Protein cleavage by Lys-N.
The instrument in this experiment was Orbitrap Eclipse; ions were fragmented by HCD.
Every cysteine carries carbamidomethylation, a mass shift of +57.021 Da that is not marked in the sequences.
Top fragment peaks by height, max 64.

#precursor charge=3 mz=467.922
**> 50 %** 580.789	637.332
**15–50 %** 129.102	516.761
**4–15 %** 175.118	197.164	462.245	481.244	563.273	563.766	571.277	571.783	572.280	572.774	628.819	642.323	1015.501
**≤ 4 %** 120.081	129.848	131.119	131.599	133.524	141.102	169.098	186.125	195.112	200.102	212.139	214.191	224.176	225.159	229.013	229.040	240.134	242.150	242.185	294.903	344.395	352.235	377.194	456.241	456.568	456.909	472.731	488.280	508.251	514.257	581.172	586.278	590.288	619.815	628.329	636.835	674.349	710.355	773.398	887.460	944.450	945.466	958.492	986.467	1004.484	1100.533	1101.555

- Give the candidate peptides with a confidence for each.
  KIQASFRGHMAR, secure

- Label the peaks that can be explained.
    175.118 y1
  377.194 y3
  514.257 y4
  571.277 y5
  481.244 y8(2+)
  516.761 y9(2+)
  580.789 y10(2+)
  637.332 y11(2+)
  242.185 b2
  710.355 y6-NH3
  944.450 y8-NH3
  472.731 y8-NH3(2+)
  1015.501 y9-NH3
  508.251 y9-NH3(2+)
  571.783 y10-H2O(2+)
  572.280 y10-NH3(2+)
  628.329 y11-H2O(2+)
  628.819 y11-NH3(2+)
  224.176 b2-H2O
  225.159 b2-NH3
  352.235 b3-H2O
  212.139 b4-H2O(2+)
  214.191 a2
  462.245 p-NH3(3+)
  200.102 internal QA
  242.150 internal IQ
  120.081 Imm-F

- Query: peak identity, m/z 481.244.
  That peak, m/z 481.244, is y8(2+): the last 8 residues (SFRGHMAR), charge 2+.

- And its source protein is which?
  Neurogranin (NRGN, Q92686), residues 32 to 43.

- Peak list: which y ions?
  y1, y3, y4, y5, y8, y9, y10 and y11.

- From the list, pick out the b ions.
  b2.